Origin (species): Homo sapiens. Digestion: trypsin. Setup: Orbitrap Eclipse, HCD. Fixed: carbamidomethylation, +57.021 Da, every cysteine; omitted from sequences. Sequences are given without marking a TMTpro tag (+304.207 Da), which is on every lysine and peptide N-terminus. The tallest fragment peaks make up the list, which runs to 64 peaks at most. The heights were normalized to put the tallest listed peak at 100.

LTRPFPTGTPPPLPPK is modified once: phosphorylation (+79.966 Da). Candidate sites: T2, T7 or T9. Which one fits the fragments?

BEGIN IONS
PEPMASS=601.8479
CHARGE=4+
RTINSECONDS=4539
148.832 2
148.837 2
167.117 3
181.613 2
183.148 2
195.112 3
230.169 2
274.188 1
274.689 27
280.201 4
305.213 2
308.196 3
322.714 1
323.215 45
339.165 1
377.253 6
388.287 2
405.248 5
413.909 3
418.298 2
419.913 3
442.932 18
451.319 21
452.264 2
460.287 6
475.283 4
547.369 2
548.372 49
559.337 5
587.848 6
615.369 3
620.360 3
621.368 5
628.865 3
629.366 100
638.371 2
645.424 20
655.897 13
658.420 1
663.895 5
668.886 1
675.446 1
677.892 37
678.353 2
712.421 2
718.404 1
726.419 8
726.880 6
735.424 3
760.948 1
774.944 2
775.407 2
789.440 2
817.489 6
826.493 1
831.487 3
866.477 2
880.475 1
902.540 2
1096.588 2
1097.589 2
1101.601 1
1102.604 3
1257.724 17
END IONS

T9 accounts for b7^2 at 559.337 and b8^2 at 587.848, which T7 cannot do. It is T9, and not T2, that fits b5^2 at 460.287, b7^2 at 559.337 and b8^2 at 587.848. Answer: T9 (LTRPFPTGT(+79.97)PPPLPPK).

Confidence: very high
Ions assigned: {"167.12": "int PP-28", "195.11": "int PP", "274.69": "y2^2", "305.21": "cleaved tag", "308.20": "int PPL", "323.22": "y3^2", "405.25": "int PPPL", "418.30": "b1", "451.32": "y1", "460.29": "b5^2", "548.37": "y2", "559.34": "b7^2", "587.85": "b8^2", "629.37": "b9-98^2", "645.42": "y3", "658.42": "b3-17", "675.45": "b3", "677.89": "b10-98^2", "678.35": "b9^2", "726.42": "b11-98^2", "726.88": "b10^2", "774.94": "b12-98^2", "775.41": "b11^2", "831.49": "b13-98^2", "880.48": "b13^2", "902.54": "b5-17", "1257.72": "b9-98"}